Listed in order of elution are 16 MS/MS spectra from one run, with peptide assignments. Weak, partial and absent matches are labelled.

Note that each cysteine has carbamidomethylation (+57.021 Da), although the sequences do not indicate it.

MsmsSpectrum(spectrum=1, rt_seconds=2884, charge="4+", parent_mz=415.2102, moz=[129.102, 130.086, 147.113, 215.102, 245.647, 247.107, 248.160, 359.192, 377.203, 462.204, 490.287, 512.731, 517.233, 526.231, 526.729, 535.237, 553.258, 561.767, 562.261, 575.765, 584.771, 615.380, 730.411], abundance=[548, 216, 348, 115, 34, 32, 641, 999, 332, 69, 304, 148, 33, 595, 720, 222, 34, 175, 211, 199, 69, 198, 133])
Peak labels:
147.113  y1
248.160  y2
377.203  y3
490.287  y4
245.647  y4²⁺
535.237  b9²⁺
584.771  b10²⁺
129.102  y1-H2O
130.086  y1-NH3
359.192  y3-H2O
462.204  b8-NH3²⁺
526.231  b9-H2O²⁺
526.729  b9-NH3²⁺
575.765  b10-H2O²⁺
Interpretation: QYKNPHN[Deamidated]GEVIETK
Match confidence: 65%
Lower-ranked matches: QYKN[Deamidated]PHNGEVIETK [15%]; Q[Deamidated]YKNPHNGEVIETK [5%]
The site of the modification is ambiguous.

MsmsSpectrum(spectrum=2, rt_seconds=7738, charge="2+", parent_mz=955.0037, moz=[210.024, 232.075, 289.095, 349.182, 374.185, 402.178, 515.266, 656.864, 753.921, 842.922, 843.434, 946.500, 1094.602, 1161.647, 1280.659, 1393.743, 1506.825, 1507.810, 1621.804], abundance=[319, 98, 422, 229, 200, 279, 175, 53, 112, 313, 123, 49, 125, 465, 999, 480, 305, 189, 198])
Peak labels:
349.182  y3
1094.602  y9
1280.659  y11
1393.743  y12
1506.825  y13
753.921  y13²⁺
232.075  b2
289.095  b3
402.178  b4
515.266  b5
374.185  a4
Interpretation: ACGILLGENKQYLVSSR isolated at M+1
Match confidence: 90%

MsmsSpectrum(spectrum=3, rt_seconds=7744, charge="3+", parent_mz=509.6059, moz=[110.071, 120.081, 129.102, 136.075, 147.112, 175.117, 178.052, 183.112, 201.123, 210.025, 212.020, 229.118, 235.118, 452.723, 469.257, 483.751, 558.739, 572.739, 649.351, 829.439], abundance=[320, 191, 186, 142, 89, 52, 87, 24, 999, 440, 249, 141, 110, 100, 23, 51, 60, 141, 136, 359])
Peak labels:
147.112  y1
829.439  y8
483.751  y9²⁺
649.351  y12²⁺
229.118  b2
129.102  y1-H2O
201.123  a2
235.118  int(HP)
469.257  int(AFLH)
110.071  imm H
120.081  imm F
Interpretation: DIAFLHPGQEATVK isolated at M+1
Match confidence: 90%

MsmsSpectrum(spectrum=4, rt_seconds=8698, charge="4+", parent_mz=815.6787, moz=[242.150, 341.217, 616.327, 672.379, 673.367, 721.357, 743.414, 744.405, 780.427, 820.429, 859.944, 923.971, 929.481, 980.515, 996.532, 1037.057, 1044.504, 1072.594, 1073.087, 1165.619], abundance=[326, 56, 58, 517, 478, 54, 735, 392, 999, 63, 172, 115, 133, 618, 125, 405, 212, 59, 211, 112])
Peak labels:
672.379  y6
743.414  y7
929.481  y9
1044.504  y10
242.150  b2
341.217  b3
859.944  b15²⁺
923.971  b16²⁺
980.515  b17²⁺
1037.057  b18²⁺
1165.619  b21²⁺
Interpretation: LQVIVDHALKGEHYDQLIAADN[Deamidated]AAGNQVVR isolated at M+1
Match confidence: 75%
Lower-ranked matches: LQVIVDHALKGEHYDQLIAADNAAGN[Deamidated]QVVR isolated at M+1 [10%]

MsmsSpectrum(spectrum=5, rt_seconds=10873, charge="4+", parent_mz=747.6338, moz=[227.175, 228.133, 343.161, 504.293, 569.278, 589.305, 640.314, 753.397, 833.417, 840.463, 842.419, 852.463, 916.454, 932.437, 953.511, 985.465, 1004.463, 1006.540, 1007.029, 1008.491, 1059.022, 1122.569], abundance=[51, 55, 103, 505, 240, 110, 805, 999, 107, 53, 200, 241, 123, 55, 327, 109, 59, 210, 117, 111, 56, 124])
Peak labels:
569.278  y4
640.314  y5
753.397  y6
852.463  y7
953.511  y8
842.419  b14²⁺
833.417  b14-H2O²⁺
1008.491  b17-NH3²⁺
Interpretation: KITYYLDRPDVMSTFTTTVIAEQHR isolated at M+2
Match confidence: 90%

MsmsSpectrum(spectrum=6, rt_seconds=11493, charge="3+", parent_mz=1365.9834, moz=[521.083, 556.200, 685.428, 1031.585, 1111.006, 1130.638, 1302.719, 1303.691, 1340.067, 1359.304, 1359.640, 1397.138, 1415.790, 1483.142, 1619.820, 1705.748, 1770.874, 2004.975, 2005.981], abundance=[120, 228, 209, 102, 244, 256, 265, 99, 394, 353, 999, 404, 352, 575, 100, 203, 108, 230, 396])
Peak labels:
685.428  y7
1031.585  y11
1130.638  y12
1302.719  y14
1415.790  y15
556.200  b5
1111.006  b20²⁺
1340.067  b25²⁺
1359.304  precursor-H2O³⁺
1359.640  precursor-NH3³⁺
Interpretation: HSDTDMSSAQELAKFEAEKDNASADIGDVGAAFGPIAVTK isolated at M+2
Match confidence: 25%
Lower-ranked matches: HSDTDMSSAQEIAKFEAEKDNASADIGDVGAAFGPIAVTK isolated at M+2 [25%]; HSDTDMSSAQELAKFEAEKDN[Deamidated]ASADIGDVGAAFGPIAVTK isolated at M+1 [10%]

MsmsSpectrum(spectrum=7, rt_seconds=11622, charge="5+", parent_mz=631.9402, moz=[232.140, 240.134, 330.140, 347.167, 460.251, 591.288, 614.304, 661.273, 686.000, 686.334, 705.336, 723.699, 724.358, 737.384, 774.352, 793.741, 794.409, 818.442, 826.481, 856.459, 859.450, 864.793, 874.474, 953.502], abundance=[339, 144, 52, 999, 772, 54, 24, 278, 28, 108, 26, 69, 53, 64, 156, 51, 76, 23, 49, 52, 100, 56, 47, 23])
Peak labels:
232.140  y2
347.167  y3
460.251  y4
591.288  y5
705.336  y6
330.140  y3-NH3
240.134  b2-H2O
Interpretation: EKNVFLQLNADKIAGKPENIVENMIN[Deamidated]GR
Match confidence: 60%

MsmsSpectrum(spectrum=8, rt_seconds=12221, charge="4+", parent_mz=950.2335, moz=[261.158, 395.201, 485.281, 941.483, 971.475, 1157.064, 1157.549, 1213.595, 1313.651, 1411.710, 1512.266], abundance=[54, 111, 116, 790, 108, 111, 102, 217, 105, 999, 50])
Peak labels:
395.201  y3
971.475  y16²⁺
1157.064  y19²⁺
1213.595  y20²⁺
1313.651  y22²⁺
1411.710  y24²⁺
941.483  y24³⁺
261.158  b2
485.281  int(RVTQ)
Interpretation: IFTEEGVSIPVTVIEIEPN[Deamidated]RVTQFKTEETDGYR
Match confidence: 35%
Lower-ranked matches: IFTEEGVSIPVTVIEIEPNRVTQ[Deamidated]FKTEETDGYR [15%]
The site of the modification is ambiguous.

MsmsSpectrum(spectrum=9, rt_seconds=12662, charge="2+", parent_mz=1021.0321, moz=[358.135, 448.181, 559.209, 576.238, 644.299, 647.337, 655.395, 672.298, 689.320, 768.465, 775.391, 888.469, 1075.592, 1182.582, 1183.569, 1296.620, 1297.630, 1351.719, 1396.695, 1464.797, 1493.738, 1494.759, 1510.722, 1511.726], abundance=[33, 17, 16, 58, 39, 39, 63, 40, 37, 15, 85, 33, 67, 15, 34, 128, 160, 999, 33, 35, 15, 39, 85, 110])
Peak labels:
655.395  y6
768.465  y7
1351.719  y12
1464.797  y13
448.181  b4
576.238  b5
689.320  b6
559.209  b5-NH3
672.298  b6-NH3
358.135  int(NDQ)
Interpretation: FANDQIPDLEELGPLVNR isolated at M+1
Match confidence: 90%

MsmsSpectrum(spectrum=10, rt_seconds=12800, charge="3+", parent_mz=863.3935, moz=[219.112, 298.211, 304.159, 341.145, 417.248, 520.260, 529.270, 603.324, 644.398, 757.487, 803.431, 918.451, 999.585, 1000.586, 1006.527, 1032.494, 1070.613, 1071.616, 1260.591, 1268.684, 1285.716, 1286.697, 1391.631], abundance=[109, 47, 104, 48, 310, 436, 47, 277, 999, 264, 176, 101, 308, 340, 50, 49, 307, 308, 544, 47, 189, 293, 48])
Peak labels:
304.159  y2
417.248  y3
603.324  y4
803.431  y6
918.451  y7
1032.494  y8
1260.591  y11
219.112  b2
Interpretation: FALCLAGDCATM[Oxidation]GGNNDSLWLER isolated at M+1
Match confidence: 90%

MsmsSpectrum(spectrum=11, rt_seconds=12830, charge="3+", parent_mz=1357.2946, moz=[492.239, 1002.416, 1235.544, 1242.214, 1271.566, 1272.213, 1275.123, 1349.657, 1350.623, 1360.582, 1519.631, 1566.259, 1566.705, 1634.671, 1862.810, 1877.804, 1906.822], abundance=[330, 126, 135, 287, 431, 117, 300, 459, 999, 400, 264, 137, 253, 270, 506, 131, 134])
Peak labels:
492.239  y3
1002.416  y7
1519.631  y11
1634.671  y12
1350.623  precursor-NH3³⁺
Interpretation: KKSPYSMDANLLHISYEGGVLEDTWTEHEEDMWR isolated at M+3
Match confidence: 40%
Lower-ranked matches: KKSPYSMDAN[Deamidated]LLHISYEGGVLEDTWTEHEEDMWR isolated at M+2 [20%]
Either deamidation, or the instrument picked a heavier isotope.

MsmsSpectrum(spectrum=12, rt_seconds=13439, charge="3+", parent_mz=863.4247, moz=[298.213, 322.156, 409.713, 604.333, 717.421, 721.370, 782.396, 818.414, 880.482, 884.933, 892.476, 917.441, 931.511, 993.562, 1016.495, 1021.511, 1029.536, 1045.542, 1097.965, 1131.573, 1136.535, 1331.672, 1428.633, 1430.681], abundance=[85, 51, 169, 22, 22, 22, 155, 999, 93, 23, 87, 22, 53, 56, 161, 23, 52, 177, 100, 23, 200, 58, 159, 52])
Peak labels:
721.370  y6
818.414  y7
409.713  y7²⁺
931.511  y8
1045.542  y9
892.476  b8
1021.511  b9
1136.535  b10
1428.633  b12
884.933  b15²⁺
917.441  y16-NH3²⁺
Interpretation: RIGDFFGVEDYELNLPAEQFAR isolated at M+2
Match confidence: 90%

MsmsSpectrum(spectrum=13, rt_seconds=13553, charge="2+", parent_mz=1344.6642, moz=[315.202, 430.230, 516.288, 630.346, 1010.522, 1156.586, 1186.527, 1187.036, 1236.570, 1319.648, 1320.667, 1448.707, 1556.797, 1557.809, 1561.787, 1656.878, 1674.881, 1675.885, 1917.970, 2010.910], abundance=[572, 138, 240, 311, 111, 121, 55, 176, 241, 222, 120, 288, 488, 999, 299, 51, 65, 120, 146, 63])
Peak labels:
315.202  y3
430.230  y4
630.346  y6
1156.586  y11
1319.648  y12
1448.707  y13
1561.787  y14
1674.881  y15
1656.878  y15-H2O
1675.885  y15 isotope
Interpretation: SLMQFYGNALLEYNNQGITVDPAK isolated at M+2
Match confidence: 75%
Lower-ranked matches: SLMQFYGN[Deamidated]ALLEYNNQGITVDPAK isolated at M+1 [10%]
Either deamidation, or the instrument picked a heavier isotope.

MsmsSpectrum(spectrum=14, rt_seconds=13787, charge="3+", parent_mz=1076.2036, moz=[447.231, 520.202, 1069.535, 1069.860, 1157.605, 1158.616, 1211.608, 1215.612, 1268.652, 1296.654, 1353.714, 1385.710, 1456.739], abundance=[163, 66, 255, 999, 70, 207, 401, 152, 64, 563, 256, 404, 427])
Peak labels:
447.231  y3
1211.608  y22²⁺
1296.654  y24²⁺
520.202  b4
1069.535  precursor-H2O³⁺
1069.860  precursor-NH3³⁺
Interpretation: QDFELGLGSLEHELPRDDSGLDIAGIWNK isolated at M+2
Match confidence: 60%

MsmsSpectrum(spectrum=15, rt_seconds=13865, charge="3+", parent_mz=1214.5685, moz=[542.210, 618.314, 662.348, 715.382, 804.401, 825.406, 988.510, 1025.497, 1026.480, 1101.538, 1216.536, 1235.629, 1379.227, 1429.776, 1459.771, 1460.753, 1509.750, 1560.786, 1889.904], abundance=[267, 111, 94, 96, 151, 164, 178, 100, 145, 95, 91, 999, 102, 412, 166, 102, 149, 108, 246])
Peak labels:
662.348  y7
825.406  y8
1025.497  y10
1235.629  y12
618.314  y12²⁺
1889.904  y18
542.210  int(PAEED)
Interpretation: LGDEYLWSPSMPCTLPAEEDIPIAEYGSSNIGK isolated at M+2
Match confidence: 60%

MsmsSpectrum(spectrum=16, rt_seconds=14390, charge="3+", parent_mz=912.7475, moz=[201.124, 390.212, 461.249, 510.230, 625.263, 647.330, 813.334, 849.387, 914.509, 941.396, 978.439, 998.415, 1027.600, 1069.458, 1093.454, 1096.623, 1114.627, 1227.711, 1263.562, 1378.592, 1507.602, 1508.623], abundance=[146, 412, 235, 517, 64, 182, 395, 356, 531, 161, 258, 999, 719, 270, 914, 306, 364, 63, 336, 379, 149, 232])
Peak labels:
510.230  y4
625.263  y5
813.334  y7
941.396  y9
998.415  y10
1069.458  y11
Interpretation: LMYEANPMSFIIEQAGGASTN[Deamidated]GYDR
Match confidence: 90%

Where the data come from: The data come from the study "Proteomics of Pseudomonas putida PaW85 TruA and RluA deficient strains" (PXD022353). The analysed material came from Pseudomonas putida KT2440. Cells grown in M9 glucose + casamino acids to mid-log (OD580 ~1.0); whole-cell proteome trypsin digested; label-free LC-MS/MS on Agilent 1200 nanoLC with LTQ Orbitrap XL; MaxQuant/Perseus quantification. Experimental condition: strain: PaW85 (KT2440 isogenic); material: whole cells; genotype: wild type; medium: M9 glucose + casamino acids; time: mid-log phase. enzyme=trypsin. The instrument in this experiment was LTQ Orbitrap XL.